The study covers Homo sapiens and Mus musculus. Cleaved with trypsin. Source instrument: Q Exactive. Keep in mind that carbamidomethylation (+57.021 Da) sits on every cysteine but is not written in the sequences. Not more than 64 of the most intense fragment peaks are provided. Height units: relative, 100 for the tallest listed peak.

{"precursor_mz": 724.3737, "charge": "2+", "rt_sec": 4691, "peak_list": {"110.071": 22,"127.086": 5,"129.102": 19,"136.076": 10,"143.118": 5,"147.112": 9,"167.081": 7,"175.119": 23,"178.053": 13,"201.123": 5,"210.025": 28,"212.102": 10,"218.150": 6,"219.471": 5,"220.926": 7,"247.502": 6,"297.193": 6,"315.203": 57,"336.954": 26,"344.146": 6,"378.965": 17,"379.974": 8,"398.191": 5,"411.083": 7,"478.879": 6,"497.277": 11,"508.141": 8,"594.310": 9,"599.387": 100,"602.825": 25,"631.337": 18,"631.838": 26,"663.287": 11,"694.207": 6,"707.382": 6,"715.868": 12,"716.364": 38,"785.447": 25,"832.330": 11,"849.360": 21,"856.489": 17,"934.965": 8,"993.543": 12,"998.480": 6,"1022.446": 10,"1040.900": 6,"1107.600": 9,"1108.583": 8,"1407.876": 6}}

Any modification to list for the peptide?
No, none.

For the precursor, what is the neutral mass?
The m/z less the proton mass (1.00728), all multiplied by 2, is 1446.733 Da.

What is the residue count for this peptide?
The peptide is 13 residues long.

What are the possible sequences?
WGPNHAADPIITR
Match probability: 0.99

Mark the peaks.
immonium H = 110.071; y1 = 175.119; internal PN = 212.102; y9^2 = 497.277; y11-NH3^2 = 594.310; y5 = 599.387; y11^2 = 602.825; y12^2 = 631.337; y12^2 13C = 631.838; p-NH3^2 = 715.868; y7 = 785.447; b8-NH3 = 832.330; b8 = 849.360; y8 = 856.489; y9 = 993.543; y10 = 1107.600

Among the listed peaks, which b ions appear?
b8.

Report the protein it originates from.
ADP-ribose pyrophosphatase, mitochondrial (NUDT9, Q9BW91, Homo sapiens), residues 165 to 177; it is shared, with other genes numbering 1.